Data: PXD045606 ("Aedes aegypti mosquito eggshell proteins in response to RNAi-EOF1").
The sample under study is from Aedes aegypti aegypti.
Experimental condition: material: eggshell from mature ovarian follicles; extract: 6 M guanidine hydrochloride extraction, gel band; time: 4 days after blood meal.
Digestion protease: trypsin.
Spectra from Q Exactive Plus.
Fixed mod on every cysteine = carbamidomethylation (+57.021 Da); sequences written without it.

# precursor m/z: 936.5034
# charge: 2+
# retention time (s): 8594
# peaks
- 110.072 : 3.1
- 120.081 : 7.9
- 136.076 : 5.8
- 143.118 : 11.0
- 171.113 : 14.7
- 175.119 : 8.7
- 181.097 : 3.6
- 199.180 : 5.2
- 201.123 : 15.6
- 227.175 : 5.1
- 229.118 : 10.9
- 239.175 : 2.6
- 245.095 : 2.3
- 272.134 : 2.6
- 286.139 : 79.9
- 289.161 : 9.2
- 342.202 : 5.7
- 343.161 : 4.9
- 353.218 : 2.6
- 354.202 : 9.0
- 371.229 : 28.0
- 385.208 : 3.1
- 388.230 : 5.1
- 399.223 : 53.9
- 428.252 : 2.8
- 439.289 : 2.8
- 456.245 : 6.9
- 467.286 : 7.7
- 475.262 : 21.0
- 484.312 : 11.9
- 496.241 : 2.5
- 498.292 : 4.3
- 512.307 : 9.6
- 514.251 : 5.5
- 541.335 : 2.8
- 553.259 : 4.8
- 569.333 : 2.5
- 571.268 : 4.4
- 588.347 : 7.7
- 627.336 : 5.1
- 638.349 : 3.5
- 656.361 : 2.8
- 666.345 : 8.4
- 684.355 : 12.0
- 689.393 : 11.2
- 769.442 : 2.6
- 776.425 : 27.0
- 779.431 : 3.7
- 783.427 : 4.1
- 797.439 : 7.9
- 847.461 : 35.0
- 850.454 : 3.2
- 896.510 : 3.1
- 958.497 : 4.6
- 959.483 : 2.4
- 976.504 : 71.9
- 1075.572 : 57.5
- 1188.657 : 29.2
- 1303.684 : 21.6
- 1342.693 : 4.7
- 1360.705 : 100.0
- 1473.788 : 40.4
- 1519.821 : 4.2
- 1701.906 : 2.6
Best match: GIDILGDLVEASTLSVNR, probability 99%
Explained intensity: 88% | Bonds covered: 16 of 17 | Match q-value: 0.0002 | Measured neutral mass: 1870.992 Da
Fragment ions: a2+ = 143.118, b2+ = 171.113, y1+ = 175.119, internal-IL-CO = 199.180, internal-LS = 201.123, internal-IL = 227.175, internal-ID = 229.118, y2-NH3+ = 272.134, b3+ = 286.139, y2+ = 289.161, internal-IDI = 342.202, a4+ = 371.229, internal-GDLV = 385.208, y3+ = 388.230, b4+ = 399.223, y4+ = 475.262, a5+ = 484.312, b5+ = 512.307, a6+ = 541.335, b6+ = 569.333, y5+ = 588.347, a7+ = 656.361, b7-H2O+ = 666.345, b7+ = 684.355, y6+ = 689.393, a8+ = 769.442, y7+ = 776.425, b8-H2O+ = 779.431, b8+ = 797.439, y8+ = 847.461, b9+ = 896.510, y9-H2O+ = 958.497, y9-NH3+ = 959.483, y9+ = 976.504, y10+ = 1075.572, y11+ = 1188.657, y12+ = 1303.684, y13-H2O+ = 1342.693, y13+ = 1360.705, y14+ = 1473.788, y16+ = 1701.906